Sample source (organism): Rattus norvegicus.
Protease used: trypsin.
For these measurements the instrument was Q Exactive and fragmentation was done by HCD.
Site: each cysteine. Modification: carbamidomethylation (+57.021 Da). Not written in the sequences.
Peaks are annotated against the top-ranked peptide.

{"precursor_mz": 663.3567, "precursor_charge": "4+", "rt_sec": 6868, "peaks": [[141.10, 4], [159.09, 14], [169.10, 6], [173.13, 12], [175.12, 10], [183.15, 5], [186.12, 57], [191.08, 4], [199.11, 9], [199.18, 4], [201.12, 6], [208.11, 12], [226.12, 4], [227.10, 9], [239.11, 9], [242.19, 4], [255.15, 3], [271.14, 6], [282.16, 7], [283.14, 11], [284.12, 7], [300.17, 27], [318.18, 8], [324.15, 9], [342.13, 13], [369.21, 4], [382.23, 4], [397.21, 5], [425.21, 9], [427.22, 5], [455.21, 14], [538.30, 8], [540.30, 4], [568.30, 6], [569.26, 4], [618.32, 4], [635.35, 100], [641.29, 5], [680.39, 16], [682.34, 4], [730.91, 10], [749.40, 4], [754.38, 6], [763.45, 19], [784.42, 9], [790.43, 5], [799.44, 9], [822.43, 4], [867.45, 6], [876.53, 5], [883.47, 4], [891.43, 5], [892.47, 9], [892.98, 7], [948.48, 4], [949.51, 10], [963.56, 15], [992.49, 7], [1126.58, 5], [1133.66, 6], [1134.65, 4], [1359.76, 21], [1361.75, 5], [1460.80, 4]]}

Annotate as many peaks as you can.
159.09 immonium W
169.10 b2-NH3
173.13 internal-IS-CO
175.12 y1
186.12 b2
199.11 internal-TP
201.12 internal-IS
227.10 internal-PE
239.11 internal-HT
242.19 internal-IK
282.16 b3-H2O
283.14 b3-NH3
284.12 internal-PEG
300.17 b3
318.18 y5²⁺
342.13 internal-PED
382.23 y6²⁺
397.21 internal-PEGI
425.21 y3
455.21 internal-PEDL
538.30 y4
568.30 internal-PEDLI
618.32 y5-NH3
635.35 y5
641.29 b6
680.39 y12²⁺
730.91 y13²⁺
754.38 b7
763.45 y6
784.42 y20³⁺
790.43 y14-H2O²⁺
799.44 y14²⁺
822.43 y21³⁺
867.45 b8
876.53 y7
883.47 y15-H2O²⁺
892.47 y15²⁺
963.56 y8
1133.66 y10
1359.76 y12
1460.80 y13

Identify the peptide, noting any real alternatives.
GKNPEDLIWHTPEGISIKPLYSR
Est. probability: 99%

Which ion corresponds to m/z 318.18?
m/z 318.18 is due to y5²⁺, that is, the last 5 residues (PLYSR), charge 2+.

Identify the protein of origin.
Methylmalonyl-CoA mutase, mitochondrial (Mmut, D3ZKG1), residues 136 to 158.

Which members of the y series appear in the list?
y1, y3, y4, y5, y6, y7, y8, y10, y12, y13, y14, y15, y20 and y21.

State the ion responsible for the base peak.
The peak at m/z 635.35 belongs to y5, i.e. the last 5 residues (PLYSR), charge 1+.